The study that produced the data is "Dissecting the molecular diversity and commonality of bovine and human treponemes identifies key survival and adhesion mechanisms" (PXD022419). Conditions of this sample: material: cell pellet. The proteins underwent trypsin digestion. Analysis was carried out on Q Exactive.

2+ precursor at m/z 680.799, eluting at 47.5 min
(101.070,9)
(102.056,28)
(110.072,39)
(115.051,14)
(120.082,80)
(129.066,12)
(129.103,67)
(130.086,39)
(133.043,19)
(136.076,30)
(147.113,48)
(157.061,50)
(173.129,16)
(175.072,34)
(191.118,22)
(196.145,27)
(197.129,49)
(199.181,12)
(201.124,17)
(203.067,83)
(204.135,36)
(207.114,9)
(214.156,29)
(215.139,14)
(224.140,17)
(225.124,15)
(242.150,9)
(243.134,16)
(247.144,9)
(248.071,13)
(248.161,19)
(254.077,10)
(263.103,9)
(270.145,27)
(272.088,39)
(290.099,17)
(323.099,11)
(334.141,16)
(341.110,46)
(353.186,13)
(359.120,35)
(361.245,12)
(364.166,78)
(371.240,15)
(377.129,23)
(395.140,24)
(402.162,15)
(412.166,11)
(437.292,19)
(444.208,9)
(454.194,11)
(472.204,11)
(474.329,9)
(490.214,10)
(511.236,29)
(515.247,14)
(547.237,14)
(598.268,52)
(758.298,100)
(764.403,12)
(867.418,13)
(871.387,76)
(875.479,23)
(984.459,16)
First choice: SDSSLIC(cam)SFC(cam)GK, 99%
PTMs: carbamidomethylation on C7 and carbamidomethylation on C10
Theoretical neutral mass: 1359.5799 Da
Intensity explained: 57%
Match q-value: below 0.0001
Source protein: ATP-dependent Clp protease ATP-binding subunit ClpX (clpX, A0AA87NLW9)
Residues: 6-17
Neutral mass: 1359.583 Da
Fragment assignments: y1+ at 147.113, y2+ at 204.135, y3+ at 364.166, y4+ at 511.236, y5+ at 598.268, y6+ at 758.298, y7+ at 871.387, y8+ at 984.459, b2+ at 203.067, b3+ at 290.099, b4+ at 377.129, b5+ at 490.214, y1-H2O+ at 129.103, y1-NH3+ at 130.086, b3-H2O+ at 272.088, b4-H2O+ at 359.120, b5-H2O+ at 472.204, a2+ at 175.072, int. SL-CO at 173.129, int. SL at 201.124, int. C(cam)S at 248.071, int. C(cam)SF at 395.140, immonium F at 120.082, immonium C(cam) at 133.043